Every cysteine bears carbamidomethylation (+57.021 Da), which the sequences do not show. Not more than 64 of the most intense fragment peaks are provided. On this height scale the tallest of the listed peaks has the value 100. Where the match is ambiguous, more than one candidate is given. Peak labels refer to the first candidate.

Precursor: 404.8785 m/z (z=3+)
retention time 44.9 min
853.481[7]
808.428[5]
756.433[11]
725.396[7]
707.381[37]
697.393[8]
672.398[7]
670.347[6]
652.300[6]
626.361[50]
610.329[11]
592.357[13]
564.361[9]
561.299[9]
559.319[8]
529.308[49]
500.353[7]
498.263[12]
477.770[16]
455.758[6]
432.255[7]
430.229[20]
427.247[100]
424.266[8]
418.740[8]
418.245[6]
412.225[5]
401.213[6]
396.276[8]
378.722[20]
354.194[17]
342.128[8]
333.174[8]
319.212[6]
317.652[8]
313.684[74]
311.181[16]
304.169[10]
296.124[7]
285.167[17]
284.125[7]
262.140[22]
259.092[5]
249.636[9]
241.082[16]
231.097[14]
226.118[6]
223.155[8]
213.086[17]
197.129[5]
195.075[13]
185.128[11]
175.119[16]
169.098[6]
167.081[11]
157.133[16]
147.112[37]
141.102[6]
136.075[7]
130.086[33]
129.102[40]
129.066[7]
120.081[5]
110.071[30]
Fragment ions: 147.112: y1, 262.140: y2, 333.174: y3, 430.229: y4, 756.433: y7, 378.722: y7^2, 853.481: y8, 427.247: y8^2, 285.167: y8^3, 477.770: y9^2, 259.092: b2, 129.102: y1-H2O, 130.086: y1-NH3, 412.225: y4-H2O, 418.245: y8-H2O^2, 418.740: y8-NH3^2, 241.082: b2-H2O, 342.128: b3-H2O, 652.300: b6-H2O, 231.097: a2, 284.125: int. PAD, 311.181: int. PGR, 424.266: int. PGRI, 592.357: int. PGRIPA
Sequences that fit:
1. EETPGRIPADK, 99%
Modified residues: none | Theoretical neutral mass: 1211.6146 Da | Error: -0.8 ppm | Cleavages seen: 7 of 10 | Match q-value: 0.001 | From protein: Procollagen-lysine,2-oxoglutarate 5-dioxygenase 2 (Plod2, Q9R0B9) | Taxon: Mus musculus | Measured neutral mass: 1211.614 Da | Specificity: one end was not made by the enzyme | Order taken from the database: G5-I7

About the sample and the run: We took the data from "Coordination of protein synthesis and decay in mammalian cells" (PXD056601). Sample organism: Mus musculus. For digestion, trypsin was used. Instrument: Orbitrap Exploris 480 (fragmentation by HCD).